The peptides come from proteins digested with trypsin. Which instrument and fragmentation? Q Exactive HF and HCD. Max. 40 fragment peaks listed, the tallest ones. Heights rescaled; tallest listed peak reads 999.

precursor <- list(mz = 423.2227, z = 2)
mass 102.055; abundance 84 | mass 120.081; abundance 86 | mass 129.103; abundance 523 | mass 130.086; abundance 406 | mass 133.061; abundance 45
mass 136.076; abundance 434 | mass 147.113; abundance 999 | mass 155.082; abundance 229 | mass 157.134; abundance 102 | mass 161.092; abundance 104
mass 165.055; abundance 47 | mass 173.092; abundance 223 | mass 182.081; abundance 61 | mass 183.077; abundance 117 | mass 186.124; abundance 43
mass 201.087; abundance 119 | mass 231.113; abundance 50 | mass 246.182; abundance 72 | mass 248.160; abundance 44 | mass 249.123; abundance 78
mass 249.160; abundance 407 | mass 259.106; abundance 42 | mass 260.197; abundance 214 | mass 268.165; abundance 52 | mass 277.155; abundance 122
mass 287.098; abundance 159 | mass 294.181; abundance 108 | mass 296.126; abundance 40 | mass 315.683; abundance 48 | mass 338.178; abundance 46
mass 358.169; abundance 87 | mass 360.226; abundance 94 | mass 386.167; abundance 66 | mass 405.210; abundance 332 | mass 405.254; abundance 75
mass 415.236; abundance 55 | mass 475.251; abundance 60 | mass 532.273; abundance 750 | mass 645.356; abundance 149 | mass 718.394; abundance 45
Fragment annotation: a1 = 102.055 | y1-H2O = 129.103 | y1-NH3 = 130.086 | y1 = 147.113 | a2 = 173.092 | b2-H2O = 183.077 | b2 = 201.087 | y2 = 246.182 | internal GDN = 287.098 | y3 = 360.226 | internal GDNV = 386.167 | y4 = 475.251 | y5 = 532.273 | y6 = 645.356
Leading candidate: EAIGDNVK
Match confidence: 99%
Chemical formula: C35H60N10O14; Calculated monoisotopic mass: 844.4290 Da; Precursor error: +2.1 ppm; Backbone bonds with an ion: 6 of 7